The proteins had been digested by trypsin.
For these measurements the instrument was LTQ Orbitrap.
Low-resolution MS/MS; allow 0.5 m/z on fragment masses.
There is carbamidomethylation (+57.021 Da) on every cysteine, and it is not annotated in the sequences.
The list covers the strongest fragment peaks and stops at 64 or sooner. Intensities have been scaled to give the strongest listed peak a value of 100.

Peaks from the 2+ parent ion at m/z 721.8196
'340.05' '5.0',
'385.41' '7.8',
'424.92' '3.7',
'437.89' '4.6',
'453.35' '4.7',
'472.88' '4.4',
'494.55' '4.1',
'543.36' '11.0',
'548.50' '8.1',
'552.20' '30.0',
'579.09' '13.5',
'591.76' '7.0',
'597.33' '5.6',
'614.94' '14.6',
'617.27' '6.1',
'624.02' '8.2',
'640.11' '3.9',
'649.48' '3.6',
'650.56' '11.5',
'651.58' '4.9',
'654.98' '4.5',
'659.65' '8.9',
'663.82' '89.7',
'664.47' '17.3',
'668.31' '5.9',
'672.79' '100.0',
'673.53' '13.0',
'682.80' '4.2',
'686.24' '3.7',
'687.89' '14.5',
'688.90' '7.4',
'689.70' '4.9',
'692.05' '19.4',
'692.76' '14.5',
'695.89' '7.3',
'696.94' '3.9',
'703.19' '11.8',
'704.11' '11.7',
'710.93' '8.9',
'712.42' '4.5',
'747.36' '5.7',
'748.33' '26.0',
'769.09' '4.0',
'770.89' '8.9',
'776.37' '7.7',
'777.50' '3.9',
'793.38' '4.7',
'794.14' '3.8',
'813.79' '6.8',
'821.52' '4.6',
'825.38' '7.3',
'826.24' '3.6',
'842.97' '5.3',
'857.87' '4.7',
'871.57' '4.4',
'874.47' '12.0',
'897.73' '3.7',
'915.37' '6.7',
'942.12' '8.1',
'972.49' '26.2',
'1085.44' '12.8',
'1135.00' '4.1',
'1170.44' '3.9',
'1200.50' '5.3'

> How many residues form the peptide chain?
Residue count: 12.

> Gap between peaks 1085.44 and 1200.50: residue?
That is a gap of 115.06, so it matches aspartate (D) (residue mass 115.03).

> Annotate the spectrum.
[(552.20, "y4"), (748.33, "y6"), (915.37, "y7"), (972.49, "y8"), (1085.44, "y9"), (543.36, "y9(2+)"), (1200.50, "y10"), (874.47, "y8-98"), (340.05, "b3-18"), (453.35, "b4-18"), (597.33, "b6-98"), (793.38, "b8-98"), (1170.44, "b11-98"), (672.79, "precursor-98(2+)")]

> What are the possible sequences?
ELDLGS(ph)PVS(ph)PLR
Confidence in the match: firm, 99%

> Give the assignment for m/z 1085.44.
The signal at m/z 1085.44 is annotated y9: the last 9 residues (LGSPVSPLR), charge 1+.

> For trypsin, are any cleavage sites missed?
Zero missed sites.

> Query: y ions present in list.
y4, y6, y7, y8, y9 and y10.

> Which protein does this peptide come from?
TPR repeat-containing thioredoxin TTL1 (TTL1, Q9MAH1), residues 34 to 45 (other genes whose proteins hold it: 3).